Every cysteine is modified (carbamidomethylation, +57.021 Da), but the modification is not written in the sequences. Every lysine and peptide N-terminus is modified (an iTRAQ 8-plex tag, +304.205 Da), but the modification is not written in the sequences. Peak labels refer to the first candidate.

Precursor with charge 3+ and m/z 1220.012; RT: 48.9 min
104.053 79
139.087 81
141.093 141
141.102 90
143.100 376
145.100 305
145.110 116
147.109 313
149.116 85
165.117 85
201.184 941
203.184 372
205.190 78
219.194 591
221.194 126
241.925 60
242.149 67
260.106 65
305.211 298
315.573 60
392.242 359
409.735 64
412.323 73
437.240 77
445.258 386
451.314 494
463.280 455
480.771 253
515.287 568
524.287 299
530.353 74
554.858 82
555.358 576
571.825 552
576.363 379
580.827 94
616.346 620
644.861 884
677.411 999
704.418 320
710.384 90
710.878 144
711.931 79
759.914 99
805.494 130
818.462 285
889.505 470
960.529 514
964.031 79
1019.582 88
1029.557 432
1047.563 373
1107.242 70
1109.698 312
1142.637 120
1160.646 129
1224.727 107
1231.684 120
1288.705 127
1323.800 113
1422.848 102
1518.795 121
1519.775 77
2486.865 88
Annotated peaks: {"y1": 451.314, "y3": 677.411, "y4": 1109.698, "y4^2": 555.358, "y5": 1224.727, "y6": 1323.800, "y7": 1422.848, "y7^2": 711.931, "b1": 392.242, "b2": 463.280, "b3": 576.363, "b4": 704.418, "b5": 818.462, "b6": 889.505, "b7": 960.529, "b8": 1047.563, "b9": 1160.646, "b10": 1231.684, "b11": 1288.705, "b13": 1518.795, "b8-H2O": 1029.557, "b9-H2O": 1142.637, "int(LQ)": 242.149, "int(AGM)": 260.106, "int(KP)": 530.353, "imm M": 104.053, "cleaved tag": 305.211}
Candidates:
* SALQNAASIAGMVLTTECIVVDKPEK [0.99]
Modified residues: only the fixed ones | Formula: C138[13C]21H273N40[15N]3O49S2 | Calculated mass: 3657.0249 Da | Intensity explained: 47% | Bond coverage: 18 of 25 | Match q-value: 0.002 | Protein: Chaperonin GroEL (groEL1, B0JUI2) | Protein positions: 502-527

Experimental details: Derived from Microcystis aeruginosa. Digestion was done with trypsin. Spectra were recorded on Q Exactive HF using HCD fragmentation.